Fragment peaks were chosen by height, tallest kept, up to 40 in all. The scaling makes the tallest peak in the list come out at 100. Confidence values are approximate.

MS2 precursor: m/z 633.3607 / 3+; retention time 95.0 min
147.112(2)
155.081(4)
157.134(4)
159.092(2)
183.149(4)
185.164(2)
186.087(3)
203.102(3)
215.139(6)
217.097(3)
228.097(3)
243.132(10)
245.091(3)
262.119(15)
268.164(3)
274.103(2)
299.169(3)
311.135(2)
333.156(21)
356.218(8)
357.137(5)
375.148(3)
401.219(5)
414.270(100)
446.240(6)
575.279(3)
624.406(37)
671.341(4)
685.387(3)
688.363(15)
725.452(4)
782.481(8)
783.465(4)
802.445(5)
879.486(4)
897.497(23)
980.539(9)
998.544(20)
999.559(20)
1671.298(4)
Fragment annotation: {"y1+ +K": 147.11, "y4+ +PGI": 414.27, "y6+ +PI": 624.41, "y7+ +T": 725.45, "y8+ +G": 782.48, "y9+ +N[Deamidated]": 897.50, "y10+ +T": 998.54, "y15++": 783.47, "b2+ +FN": 262.12, "b3+ +A": 333.16, "b4+ +I": 446.24, "b6+ +IE": 688.36, "y9-H2O+": 879.49, "y10-H2O+": 980.54, "b2-NH3+": 245.09, "b6-NH3+": 671.34, "int PG": 155.08, "int NA": 186.09, "int IE-CO": 215.14, "int IE": 243.13, "int IPG": 268.16, "int TN[Deamidated]G": 274.10, "int NAI": 299.17, "int IIE": 356.22, "int TN[Deamidated]GT": 375.15}
Suggested sequence: FNAIIELVTN[Deamidated]GTPIPGIK - 0.98
Formula: C88H144N20O26 | Monoisotopic mass: 1897.0561 Da | Backbone bonds with an ion: 11 of 17 | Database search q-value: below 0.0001 | Organism: Sordaria macrospora | Neutral mass: 1897.060 Da

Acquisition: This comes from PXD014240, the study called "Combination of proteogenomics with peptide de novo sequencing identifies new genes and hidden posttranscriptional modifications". Sample origin: Sordaria macrospora. Experimental condition: strain: R19027 (wild type); genotype: wild type; genome: PRJNA391581; material: mycelium; time: 7 days; medium: BMM liquid medium; method: trypsin digestion, pH 8. The sample was digested using trypsin.